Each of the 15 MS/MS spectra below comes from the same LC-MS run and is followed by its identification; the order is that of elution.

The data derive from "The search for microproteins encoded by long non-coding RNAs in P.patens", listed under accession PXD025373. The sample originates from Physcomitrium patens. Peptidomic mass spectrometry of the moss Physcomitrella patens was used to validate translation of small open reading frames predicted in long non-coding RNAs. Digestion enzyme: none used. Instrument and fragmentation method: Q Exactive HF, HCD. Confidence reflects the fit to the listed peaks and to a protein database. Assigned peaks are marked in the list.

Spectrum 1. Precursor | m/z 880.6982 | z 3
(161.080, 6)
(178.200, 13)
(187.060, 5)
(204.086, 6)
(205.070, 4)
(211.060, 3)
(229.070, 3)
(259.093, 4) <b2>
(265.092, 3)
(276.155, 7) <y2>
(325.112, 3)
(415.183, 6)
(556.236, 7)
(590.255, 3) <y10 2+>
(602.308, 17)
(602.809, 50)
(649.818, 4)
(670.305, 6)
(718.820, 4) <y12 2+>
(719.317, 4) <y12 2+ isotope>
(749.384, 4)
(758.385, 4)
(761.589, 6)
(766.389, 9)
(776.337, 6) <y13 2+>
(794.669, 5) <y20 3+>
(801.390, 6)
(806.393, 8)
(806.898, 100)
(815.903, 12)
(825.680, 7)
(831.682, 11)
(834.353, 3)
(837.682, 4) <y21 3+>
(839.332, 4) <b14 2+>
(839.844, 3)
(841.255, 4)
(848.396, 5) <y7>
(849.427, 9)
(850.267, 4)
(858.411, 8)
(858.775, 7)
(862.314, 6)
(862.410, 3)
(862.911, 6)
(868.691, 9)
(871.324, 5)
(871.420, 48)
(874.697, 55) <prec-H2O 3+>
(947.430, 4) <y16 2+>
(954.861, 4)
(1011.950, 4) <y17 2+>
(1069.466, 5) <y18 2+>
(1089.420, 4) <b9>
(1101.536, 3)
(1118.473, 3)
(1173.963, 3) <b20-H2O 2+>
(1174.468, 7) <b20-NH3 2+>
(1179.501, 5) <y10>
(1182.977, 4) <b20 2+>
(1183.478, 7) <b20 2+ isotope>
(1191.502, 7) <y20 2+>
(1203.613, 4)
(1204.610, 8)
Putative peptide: EEDEDEKVDDKETDDDKEAEKE
Reliability: 0.90
Formula: C104H162N26O54
Precursor error: -0.1 ppm
Protein: Endoplasmin homolog (LOC112291538, A9SVT7)
Species: Physcomitrium patens

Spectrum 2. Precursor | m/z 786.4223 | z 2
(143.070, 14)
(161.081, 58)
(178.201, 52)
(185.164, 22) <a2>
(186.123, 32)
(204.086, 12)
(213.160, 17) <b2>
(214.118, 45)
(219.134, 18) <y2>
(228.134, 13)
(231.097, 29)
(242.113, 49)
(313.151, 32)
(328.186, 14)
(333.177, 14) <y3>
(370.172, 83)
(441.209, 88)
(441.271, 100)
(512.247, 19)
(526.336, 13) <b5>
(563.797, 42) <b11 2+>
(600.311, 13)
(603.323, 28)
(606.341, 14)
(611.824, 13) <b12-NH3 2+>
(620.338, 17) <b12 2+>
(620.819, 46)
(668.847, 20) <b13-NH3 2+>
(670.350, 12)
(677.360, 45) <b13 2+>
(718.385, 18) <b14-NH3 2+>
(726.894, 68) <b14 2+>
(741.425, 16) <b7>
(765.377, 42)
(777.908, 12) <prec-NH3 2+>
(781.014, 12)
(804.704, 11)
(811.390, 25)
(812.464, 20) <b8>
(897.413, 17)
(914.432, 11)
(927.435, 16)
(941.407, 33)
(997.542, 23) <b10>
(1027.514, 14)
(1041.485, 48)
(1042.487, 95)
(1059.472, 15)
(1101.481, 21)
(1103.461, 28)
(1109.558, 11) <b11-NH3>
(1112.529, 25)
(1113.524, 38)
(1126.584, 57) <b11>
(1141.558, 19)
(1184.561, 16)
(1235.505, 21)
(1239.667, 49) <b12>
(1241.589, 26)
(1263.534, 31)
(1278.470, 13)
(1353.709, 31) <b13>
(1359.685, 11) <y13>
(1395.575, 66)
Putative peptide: IVKGQNTAGQEINVT
Reliability: 0.99
Formula: C66H114N20O24
Precursor error: -0.9 ppm
Protein: ATP synthase subunit beta, chloroplastic (atpB, P80658)
Species: Physcomitrium patens

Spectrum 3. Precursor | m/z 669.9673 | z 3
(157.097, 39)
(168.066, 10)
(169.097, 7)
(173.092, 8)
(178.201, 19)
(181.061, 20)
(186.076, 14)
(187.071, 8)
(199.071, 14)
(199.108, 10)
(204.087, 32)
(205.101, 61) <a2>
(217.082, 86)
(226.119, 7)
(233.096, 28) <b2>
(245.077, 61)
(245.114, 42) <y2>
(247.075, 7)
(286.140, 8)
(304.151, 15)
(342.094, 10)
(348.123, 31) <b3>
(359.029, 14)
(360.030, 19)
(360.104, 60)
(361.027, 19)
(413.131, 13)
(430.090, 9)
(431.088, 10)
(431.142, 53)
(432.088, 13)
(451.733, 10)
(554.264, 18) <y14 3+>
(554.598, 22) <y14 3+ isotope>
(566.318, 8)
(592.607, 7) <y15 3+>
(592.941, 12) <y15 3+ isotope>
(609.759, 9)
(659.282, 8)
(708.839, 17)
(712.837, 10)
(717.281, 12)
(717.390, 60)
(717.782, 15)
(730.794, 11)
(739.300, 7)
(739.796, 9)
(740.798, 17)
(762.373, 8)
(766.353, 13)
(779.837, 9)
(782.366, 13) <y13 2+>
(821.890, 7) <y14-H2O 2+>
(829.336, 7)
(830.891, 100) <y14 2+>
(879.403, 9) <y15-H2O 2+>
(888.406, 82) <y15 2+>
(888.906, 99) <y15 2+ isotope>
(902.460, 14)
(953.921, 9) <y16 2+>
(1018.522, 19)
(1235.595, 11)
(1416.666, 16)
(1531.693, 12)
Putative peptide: TMDPTEEEKEMAKKDPE
Reliability: 0.90
Formula: C82H134N20O34S2
Precursor error: -0.6 ppm
Protein: Uncharacterized protein (LOC112293202, A0A2K1J9K9)
Species: Physcomitrium patens

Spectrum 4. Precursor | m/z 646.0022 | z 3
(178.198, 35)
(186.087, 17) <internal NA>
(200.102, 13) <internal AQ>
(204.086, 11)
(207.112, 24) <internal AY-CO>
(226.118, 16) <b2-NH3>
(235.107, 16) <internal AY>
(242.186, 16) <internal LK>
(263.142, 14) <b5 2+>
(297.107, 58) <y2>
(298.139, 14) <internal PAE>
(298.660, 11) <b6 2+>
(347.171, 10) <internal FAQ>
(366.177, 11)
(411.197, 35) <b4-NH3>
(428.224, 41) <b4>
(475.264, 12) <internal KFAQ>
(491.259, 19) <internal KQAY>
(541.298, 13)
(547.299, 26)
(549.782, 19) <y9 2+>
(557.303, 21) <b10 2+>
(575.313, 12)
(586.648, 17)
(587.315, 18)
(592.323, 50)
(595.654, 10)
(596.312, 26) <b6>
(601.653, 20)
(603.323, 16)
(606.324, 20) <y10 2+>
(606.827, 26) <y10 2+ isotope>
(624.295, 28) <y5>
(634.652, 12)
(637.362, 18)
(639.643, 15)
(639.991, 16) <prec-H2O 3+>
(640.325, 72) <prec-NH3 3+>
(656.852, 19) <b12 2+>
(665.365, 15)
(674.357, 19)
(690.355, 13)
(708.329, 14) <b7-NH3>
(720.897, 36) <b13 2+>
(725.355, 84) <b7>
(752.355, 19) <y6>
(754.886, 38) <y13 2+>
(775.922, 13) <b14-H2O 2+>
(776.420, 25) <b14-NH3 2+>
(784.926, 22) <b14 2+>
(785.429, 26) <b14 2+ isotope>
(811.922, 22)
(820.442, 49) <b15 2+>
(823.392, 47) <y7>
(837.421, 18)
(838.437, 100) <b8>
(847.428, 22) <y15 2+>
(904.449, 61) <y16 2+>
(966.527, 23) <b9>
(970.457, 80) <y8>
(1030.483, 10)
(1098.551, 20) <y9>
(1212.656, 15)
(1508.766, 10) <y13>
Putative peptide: KNANPAELKFAQKQAYD
Reliability: 0.99
Formula: C86H134N24O27
Precursor error: -0.1 ppm

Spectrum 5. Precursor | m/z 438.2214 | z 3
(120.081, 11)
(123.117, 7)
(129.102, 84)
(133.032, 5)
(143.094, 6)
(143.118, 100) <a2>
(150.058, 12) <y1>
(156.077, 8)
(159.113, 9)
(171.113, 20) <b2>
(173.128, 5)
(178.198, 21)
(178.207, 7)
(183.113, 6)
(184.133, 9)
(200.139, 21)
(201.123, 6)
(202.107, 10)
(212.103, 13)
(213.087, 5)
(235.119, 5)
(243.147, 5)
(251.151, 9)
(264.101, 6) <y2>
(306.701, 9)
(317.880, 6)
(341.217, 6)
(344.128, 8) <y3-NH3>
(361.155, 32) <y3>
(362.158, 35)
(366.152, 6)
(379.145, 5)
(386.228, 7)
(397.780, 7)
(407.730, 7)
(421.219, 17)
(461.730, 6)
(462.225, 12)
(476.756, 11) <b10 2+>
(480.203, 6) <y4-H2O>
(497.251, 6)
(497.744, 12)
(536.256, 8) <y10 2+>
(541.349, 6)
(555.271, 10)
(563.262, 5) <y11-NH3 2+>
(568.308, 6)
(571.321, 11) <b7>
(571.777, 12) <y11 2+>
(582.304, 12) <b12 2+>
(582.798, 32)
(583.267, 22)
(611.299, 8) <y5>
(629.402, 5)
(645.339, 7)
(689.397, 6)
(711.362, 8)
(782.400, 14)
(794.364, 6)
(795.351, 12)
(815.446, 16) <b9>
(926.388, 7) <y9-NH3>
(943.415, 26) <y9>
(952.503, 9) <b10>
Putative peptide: GIAKGSGMIHPNM
Reliability: 0.99
Formula: C55H93N17O16S2
Precursor error: -0.3 ppm

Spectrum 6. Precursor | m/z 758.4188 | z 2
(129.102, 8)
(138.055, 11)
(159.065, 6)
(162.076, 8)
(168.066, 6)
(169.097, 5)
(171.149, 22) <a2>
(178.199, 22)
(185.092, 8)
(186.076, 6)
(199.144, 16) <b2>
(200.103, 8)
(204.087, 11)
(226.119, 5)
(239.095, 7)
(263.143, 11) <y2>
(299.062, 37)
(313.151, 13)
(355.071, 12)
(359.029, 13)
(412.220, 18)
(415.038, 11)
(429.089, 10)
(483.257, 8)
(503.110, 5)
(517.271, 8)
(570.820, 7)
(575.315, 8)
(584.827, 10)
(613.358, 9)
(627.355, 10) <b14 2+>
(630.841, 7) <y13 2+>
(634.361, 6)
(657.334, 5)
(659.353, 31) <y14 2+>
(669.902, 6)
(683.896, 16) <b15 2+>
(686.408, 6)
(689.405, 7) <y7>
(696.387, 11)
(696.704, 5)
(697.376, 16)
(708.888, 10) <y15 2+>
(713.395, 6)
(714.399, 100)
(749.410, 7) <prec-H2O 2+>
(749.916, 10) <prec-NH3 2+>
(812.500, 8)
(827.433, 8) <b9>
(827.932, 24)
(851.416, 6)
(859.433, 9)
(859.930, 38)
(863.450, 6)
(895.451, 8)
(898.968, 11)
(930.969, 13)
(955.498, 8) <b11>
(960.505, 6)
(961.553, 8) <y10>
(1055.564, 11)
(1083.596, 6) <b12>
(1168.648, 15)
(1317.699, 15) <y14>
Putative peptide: VVGGNQSGKGAKGLLM
Reliability: 0.99
Formula: C64H114N20O20S
Precursor error: -0.6 ppm

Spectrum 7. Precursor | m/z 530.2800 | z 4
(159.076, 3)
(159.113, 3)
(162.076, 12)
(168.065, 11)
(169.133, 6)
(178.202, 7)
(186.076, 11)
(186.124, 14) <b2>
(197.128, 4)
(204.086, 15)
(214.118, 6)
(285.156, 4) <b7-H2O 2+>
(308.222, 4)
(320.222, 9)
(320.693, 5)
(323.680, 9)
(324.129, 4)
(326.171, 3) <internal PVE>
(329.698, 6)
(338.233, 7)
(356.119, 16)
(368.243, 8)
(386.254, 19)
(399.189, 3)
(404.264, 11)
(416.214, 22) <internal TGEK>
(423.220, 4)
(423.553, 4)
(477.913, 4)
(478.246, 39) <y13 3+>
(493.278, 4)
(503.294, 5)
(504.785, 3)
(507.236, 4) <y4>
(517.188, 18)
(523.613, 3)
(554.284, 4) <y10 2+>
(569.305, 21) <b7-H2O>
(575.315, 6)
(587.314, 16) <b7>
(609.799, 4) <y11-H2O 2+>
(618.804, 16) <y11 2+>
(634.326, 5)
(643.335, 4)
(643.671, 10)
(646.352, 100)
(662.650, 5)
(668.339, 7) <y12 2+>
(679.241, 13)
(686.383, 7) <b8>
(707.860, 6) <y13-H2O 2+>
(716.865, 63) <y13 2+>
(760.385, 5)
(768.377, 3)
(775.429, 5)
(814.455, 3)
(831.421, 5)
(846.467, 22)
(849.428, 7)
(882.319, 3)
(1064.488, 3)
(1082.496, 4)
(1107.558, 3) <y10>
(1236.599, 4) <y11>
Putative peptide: GKTAAGTVPVEGTGEKKHGFF
Reliability: 0.90
Formula: C95H148N26O29
Precursor error: +0.2 ppm
Protein: Dehydrin (LOC112290692, A0A7I4AP25)
Species: Physcomitrium patens

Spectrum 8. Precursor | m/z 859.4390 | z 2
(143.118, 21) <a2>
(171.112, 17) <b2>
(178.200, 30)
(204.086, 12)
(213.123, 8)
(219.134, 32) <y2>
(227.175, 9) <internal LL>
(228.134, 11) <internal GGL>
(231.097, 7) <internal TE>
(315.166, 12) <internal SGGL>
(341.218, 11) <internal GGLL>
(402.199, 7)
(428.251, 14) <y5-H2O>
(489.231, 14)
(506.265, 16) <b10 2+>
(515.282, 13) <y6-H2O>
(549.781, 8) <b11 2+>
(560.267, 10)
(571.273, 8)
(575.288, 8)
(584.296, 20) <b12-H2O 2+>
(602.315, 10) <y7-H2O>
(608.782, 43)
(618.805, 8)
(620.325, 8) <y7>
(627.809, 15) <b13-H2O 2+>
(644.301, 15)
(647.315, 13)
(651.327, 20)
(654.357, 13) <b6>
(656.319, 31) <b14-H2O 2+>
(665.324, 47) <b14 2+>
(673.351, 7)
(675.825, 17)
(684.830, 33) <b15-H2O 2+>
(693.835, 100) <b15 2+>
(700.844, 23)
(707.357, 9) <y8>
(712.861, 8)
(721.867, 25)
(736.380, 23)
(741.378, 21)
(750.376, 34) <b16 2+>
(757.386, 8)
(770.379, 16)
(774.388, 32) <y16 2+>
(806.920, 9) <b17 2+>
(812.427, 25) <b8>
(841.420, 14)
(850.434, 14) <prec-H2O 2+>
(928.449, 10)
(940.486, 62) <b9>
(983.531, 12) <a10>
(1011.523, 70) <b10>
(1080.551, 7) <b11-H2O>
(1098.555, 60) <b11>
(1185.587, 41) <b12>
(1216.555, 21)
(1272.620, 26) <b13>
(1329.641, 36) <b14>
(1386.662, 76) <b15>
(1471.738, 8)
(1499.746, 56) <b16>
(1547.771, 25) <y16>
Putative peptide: AVPRTESAQASSSGGLLS
Reliability: 0.99
Formula: C70H120N22O28
Precursor error: -0.5 ppm
Protein: Alpha-MPP (LOC112280315, A9SG19)
Species: Physcomitrium patens

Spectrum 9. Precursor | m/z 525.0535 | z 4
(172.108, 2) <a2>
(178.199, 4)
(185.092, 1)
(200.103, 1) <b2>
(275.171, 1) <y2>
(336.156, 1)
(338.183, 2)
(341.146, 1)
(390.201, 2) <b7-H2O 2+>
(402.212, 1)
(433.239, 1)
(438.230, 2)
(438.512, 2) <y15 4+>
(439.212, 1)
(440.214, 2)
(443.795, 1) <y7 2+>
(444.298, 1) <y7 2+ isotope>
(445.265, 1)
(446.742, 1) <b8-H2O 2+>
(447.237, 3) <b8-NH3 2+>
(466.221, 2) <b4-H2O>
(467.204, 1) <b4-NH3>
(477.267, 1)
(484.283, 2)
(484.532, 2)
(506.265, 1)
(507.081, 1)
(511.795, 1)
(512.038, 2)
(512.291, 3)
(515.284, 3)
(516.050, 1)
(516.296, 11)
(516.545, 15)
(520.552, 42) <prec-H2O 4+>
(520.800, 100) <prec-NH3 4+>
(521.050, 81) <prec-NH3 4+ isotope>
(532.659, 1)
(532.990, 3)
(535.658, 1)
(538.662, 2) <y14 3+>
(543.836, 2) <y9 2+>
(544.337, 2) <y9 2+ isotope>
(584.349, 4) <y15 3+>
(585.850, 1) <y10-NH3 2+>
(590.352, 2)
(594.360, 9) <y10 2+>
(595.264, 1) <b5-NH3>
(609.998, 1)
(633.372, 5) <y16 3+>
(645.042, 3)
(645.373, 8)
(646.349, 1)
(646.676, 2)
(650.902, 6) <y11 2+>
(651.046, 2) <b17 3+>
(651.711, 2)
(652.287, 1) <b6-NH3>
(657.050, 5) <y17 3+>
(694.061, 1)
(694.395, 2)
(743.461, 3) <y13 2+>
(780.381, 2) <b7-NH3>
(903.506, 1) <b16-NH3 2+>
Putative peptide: QAFHQGKLTAEITRKLKQ
Reliability: 0.99
Formula: C93H157N29O26
Precursor error: -0.3 ppm
Protein: NAD(P)H dehydrogenase (quinone) (LOC112280527, A9S819)
Species: Physcomitrium patens

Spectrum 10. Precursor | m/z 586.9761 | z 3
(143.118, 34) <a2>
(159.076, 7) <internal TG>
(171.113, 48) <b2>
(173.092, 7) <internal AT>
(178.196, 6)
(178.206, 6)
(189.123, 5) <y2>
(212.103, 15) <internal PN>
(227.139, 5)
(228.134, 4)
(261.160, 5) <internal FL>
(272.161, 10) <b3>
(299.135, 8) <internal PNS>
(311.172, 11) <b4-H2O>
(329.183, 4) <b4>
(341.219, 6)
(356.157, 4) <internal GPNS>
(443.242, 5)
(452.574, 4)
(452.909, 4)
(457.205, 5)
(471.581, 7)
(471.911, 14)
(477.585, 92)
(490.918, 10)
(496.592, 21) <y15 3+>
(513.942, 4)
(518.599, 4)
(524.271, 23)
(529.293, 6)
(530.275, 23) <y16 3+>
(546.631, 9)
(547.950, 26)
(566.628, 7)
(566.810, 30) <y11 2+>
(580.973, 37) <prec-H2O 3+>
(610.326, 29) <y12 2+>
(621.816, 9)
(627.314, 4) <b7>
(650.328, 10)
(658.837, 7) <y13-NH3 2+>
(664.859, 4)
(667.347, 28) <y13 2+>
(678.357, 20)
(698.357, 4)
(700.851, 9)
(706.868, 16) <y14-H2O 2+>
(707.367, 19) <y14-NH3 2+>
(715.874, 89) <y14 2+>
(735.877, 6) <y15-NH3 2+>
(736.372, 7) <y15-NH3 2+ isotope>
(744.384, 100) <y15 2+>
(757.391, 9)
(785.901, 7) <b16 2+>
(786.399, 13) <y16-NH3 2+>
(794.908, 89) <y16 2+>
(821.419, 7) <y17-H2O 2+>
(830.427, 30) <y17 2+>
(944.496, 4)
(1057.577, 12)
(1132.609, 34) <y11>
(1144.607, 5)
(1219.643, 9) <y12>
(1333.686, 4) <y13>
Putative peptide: VATGPNSPSARAGKEFLG
Reliability: 0.90
Formula: C76H123N23O25
Precursor error: +0.2 ppm
Protein: Uncharacterized protein (LOC112291085, A9RXR2)
Species: Physcomitrium patens

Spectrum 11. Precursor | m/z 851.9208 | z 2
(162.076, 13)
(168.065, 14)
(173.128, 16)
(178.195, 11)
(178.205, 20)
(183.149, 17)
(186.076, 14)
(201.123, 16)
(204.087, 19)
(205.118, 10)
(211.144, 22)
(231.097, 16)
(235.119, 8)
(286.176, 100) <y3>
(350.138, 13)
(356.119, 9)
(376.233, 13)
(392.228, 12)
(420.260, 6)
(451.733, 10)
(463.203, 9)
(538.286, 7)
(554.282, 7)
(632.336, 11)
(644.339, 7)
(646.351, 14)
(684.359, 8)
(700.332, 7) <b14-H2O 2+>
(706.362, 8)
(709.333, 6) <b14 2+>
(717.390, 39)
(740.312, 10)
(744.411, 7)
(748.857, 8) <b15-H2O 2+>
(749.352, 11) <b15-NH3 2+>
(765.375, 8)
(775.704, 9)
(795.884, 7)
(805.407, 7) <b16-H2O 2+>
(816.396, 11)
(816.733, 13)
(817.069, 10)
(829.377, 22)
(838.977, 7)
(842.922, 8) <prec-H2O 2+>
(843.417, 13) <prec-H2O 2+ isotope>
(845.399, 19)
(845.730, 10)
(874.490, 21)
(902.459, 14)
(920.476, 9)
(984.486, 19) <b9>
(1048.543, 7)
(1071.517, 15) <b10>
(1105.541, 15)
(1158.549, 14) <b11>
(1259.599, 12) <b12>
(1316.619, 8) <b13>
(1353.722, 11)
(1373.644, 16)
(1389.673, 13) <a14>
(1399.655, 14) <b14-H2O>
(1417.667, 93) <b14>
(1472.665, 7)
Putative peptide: GDNQATRQLSSTGTPLG
Reliability: 0.90
Formula: C68H115N23O28
Precursor error: -0.7 ppm

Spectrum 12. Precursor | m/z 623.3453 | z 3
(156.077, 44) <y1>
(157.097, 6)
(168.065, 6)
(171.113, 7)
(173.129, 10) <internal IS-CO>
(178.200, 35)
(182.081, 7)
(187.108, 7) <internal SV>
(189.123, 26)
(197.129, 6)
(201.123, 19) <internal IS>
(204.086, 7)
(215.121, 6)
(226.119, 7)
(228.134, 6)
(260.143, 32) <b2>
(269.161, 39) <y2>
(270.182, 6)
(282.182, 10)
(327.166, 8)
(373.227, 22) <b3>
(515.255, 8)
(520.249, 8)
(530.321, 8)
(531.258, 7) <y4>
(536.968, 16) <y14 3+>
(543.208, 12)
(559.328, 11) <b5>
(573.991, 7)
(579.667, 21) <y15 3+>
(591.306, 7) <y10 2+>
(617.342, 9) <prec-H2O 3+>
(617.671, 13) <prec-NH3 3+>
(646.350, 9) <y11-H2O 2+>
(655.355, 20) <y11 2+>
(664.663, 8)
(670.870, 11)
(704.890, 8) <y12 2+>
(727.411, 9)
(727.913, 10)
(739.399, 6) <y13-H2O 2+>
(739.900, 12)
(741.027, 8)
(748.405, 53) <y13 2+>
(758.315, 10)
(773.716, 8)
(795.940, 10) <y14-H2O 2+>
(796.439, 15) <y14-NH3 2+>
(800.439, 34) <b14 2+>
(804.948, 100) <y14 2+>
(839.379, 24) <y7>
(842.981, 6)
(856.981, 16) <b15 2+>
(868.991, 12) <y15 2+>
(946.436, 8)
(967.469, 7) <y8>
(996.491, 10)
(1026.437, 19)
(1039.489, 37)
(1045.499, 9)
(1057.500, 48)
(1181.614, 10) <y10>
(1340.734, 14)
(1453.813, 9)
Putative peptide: MKISVKTLKGNHFDLH
Reliability: 0.99
Formula: C84H138N24O22S
Precursor error: +0.1 ppm

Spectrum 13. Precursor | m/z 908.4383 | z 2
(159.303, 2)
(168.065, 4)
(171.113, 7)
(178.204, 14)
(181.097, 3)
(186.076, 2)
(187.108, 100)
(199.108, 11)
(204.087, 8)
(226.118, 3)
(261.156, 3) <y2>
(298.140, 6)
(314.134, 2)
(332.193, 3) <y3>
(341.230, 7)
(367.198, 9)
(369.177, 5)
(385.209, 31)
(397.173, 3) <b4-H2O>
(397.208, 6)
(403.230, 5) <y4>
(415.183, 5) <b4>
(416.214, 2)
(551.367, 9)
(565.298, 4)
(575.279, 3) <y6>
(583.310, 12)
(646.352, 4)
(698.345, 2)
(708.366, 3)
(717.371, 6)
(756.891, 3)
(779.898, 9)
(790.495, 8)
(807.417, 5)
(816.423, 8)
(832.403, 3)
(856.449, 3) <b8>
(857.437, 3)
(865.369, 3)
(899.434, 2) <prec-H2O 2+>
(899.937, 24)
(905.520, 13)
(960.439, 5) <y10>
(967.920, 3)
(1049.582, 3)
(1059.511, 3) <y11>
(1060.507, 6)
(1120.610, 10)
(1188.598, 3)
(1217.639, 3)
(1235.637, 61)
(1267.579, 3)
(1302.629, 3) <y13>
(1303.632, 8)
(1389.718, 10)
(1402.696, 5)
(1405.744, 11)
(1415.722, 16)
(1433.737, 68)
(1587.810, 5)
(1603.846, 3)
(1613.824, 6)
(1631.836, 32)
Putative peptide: EEGVVDKVENAAGDAANK
Reliability: 0.90
Formula: C74H122N22O31
Precursor error: -1.4 ppm

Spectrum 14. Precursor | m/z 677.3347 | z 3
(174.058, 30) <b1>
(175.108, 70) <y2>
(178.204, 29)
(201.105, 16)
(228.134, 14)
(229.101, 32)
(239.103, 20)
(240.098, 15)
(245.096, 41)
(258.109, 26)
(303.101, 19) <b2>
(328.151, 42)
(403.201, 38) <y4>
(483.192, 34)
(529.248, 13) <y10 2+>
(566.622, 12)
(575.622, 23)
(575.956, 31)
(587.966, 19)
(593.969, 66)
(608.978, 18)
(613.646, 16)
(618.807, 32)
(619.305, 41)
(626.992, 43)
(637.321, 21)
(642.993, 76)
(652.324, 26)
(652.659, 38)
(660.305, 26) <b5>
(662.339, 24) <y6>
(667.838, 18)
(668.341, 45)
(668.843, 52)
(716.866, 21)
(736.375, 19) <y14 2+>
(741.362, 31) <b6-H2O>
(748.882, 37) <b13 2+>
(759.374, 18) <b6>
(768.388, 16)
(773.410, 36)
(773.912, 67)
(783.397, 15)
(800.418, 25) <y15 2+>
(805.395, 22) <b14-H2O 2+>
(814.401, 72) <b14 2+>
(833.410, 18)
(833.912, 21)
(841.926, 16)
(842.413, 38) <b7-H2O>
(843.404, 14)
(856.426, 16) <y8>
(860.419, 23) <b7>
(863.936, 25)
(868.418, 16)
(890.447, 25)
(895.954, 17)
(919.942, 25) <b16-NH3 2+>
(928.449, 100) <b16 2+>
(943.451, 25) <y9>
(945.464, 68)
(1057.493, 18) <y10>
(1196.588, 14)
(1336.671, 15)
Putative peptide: [Acetyl]-MEQKTVTLNSGHKMPMVG
Reliability: 0.99
Formula: C85H144N24O27S3
Precursor error: +1.4 ppm
Protein: NADP-dependent oxidoreductase domain-containing protein (LOC112295320, A9RWP8)
Species: Physcomitrium patens

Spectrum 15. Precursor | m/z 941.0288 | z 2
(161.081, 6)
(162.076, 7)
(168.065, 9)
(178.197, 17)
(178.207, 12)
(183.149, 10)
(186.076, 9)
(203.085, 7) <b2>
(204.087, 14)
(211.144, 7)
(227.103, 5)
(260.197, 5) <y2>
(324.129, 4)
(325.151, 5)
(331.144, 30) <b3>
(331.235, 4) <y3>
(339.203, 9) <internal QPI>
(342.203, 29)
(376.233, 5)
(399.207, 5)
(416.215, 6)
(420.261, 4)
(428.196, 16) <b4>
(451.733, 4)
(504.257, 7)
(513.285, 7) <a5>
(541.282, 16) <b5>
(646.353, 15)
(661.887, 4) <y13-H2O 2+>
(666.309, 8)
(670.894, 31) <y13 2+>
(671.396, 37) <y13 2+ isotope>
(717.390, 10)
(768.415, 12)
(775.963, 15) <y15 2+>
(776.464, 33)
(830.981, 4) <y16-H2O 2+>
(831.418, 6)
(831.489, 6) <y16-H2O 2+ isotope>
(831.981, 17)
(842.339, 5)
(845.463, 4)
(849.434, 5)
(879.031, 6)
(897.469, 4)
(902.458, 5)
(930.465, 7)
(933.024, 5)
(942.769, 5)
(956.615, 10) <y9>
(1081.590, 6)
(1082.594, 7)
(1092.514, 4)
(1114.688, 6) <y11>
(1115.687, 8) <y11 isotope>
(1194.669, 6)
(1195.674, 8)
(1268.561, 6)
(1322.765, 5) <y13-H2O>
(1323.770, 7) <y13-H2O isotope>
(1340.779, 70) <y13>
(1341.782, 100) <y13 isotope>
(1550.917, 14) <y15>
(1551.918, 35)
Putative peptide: MAQPIPEGTPKSTVLALK
Reliability: 0.90
Formula: C84H145N21O25S
Precursor error: -0.6 ppm